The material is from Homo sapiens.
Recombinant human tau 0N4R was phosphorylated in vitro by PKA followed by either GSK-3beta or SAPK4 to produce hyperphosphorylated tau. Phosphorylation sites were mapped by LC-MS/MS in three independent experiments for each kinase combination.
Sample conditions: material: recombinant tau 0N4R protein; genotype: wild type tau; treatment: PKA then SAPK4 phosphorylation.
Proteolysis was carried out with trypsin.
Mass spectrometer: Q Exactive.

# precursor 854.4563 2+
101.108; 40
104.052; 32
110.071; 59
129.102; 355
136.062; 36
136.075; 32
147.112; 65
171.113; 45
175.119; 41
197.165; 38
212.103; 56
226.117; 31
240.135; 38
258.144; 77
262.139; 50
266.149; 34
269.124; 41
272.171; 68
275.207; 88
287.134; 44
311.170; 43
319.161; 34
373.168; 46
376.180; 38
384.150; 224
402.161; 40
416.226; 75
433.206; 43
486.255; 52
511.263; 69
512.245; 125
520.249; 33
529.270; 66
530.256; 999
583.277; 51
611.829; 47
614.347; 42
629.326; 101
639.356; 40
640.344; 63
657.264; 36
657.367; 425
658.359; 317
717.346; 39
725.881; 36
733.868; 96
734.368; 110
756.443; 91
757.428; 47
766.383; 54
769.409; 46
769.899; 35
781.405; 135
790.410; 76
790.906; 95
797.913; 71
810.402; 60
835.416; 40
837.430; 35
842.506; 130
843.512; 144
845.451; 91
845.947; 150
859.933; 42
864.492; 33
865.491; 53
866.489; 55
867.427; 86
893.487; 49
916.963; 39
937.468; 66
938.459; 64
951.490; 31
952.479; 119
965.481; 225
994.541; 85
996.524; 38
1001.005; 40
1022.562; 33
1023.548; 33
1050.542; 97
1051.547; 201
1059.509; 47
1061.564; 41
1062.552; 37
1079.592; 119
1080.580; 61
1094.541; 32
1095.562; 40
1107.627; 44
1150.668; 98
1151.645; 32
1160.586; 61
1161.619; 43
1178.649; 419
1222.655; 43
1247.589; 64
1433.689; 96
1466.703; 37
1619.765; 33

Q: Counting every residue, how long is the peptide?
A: 17 residues.

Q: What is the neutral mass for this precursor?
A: 1706.898 Da; that is (m/z − 1.00728) times 2.

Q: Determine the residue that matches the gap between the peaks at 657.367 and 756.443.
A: gap=99.076; residue=valine (V); residue mass=99.068

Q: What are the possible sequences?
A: IGSLDN[+0.9840]ITHVPGGGNKK
Match confidence: very strong

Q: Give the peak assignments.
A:
101.108	imm K
110.071	imm H
129.102	y1-H2O
147.112	y1
171.113	b2
212.103	internal-PGG
240.135	b3-H2O
258.144	b3
269.124	internal-PGGG
275.207	y2
311.170	internal-VPGG
373.168	internal-GSLD
486.255	b5
511.263	internal-PGGGNK
583.277	b6-H2O
611.829	y12^2
640.344	y7-NH3
657.367	y7
717.346	b15^2
725.881	y14^2
756.443	y8
769.409	y15^2
781.405	b16^2
797.913	y16^2
845.451	precursor-H2O^2
845.947	precursor-NH3^2
893.487	y9
952.479	b9
994.541	y10
1023.548	a10
1051.547	b10
1107.627	y11
1222.655	y12
1433.689	b15

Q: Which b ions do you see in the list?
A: b2, b3, b5, b9, b10, b15 and b16.

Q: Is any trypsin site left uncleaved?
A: 1, on the C-terminal side of K16.

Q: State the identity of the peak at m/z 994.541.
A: Ion y10 is the peak at m/z 994.541: the last 10 residues (THVPGGGNKK), charge 1+.